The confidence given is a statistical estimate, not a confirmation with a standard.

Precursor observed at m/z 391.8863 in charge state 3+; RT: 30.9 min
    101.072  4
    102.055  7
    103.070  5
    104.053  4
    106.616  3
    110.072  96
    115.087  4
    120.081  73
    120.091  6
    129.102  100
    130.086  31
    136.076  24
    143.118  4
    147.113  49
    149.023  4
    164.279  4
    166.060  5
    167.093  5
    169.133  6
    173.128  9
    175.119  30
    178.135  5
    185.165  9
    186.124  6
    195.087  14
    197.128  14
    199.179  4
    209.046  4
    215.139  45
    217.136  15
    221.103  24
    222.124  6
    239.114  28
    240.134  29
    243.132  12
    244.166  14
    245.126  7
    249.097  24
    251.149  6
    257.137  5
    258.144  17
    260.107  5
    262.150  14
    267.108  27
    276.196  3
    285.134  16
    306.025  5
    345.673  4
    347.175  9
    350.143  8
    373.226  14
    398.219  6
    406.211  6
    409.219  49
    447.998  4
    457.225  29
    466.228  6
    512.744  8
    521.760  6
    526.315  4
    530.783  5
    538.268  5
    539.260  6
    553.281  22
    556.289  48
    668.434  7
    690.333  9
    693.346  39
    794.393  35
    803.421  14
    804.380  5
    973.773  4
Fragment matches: y1 (147.113), y3 (406.211), y4 (553.281), y5 (690.333), y5++ (345.673), y6 (803.421), y8++ (530.783), b2 (243.132), y1-H2O (129.102), y1-NH3 (130.086), y2-NH3 (258.144), a2 (215.139), int LHF (398.219), int KLHF (526.315), immonium Q (101.072), immonium E (102.055), immonium M (104.053), immonium H (110.072), immonium F (120.081)
Sequences that fit: {"LEKLHFMQK": "99%"}
Mods: none | Molecular formula: C54H88N14O13S | Monoisotopic mass: 1172.6376 Da | Precursor error: -0.5 ppm | Intensity explained: 43% | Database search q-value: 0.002 | Measured neutral mass: 1172.637 Da

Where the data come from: The sample analysed here came from Homo sapiens. The sample: run type: fraction series; material: kidney cortex biopsy, pooled; fraction: gel slice 16. The proteins were cleaved with trypsin. The spectra were recorded on Q Exactive HF.